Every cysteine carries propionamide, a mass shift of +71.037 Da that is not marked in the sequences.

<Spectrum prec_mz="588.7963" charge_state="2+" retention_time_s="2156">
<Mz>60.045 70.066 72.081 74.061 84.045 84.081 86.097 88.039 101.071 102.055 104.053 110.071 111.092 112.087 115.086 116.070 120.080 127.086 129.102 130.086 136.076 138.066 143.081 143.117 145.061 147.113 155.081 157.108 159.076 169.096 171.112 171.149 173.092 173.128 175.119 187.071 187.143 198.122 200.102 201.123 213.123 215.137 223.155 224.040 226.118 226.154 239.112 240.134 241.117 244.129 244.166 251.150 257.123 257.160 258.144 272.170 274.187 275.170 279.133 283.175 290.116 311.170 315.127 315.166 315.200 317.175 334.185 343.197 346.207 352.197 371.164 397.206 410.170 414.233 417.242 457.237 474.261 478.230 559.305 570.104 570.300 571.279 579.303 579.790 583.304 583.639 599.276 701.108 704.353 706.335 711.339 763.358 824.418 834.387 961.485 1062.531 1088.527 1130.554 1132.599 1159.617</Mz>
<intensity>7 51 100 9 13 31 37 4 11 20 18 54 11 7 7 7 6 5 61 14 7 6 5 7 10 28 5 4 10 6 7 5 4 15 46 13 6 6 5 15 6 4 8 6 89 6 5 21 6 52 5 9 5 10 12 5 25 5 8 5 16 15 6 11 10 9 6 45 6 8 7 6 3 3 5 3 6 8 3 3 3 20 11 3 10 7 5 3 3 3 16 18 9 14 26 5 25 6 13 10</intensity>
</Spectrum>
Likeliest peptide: [+43.0058]-TVVAGSSDAAQK
How sure: 90%
Molecular formula: C47H81N15O20 | Monoisotopic mass: 1175.5782 Da | Mass error: -0.2 ppm | Intensity explained: 42% | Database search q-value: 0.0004 | Taxon: Homo sapiens
Peaks accounted for:
60.05  S immonium
72.08  V immonium
74.06  T immonium
84.05  Q-NH3 immonium
84.08  K-NH3 immonium
88.04  D immonium
101.07  Q immonium
129.10  y1-H2O
130.09  y1-NH3
145.06  b1
147.11  y1
226.12  b2-H2O
244.13  b2
257.16  y2-H2O
258.14  y2-NH3
275.17  y2
315.17  internal VAGS
315.20  a3
343.20  b3
346.21  y3
414.23  b4
417.24  y4
579.79  prec-H2O++
706.34  y7
763.36  y8
834.39  y9

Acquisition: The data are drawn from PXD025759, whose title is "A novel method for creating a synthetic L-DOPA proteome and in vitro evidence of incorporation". This one is from Homo sapiens. SH-SY5Y pellets lysed in urea/thiourea/C7BzO, reduced (TCEP), acrylamide-alkylated, trypsin digested, C18 cleaned; pooled digest reacted with tyrosinase (borate, ascorbate, hydroxylamine, 30 °C 4 h), 3 kDa filtered; nanoLC C18 140 min, Q Exactive Plus DDA top12. Sample conditions: strain: SH-SY5Y; material: cell lysate tryptic digest (pooled, untreated cells); treatment: none (unconverted control digest); dose: none. Proteolysis: trypsin.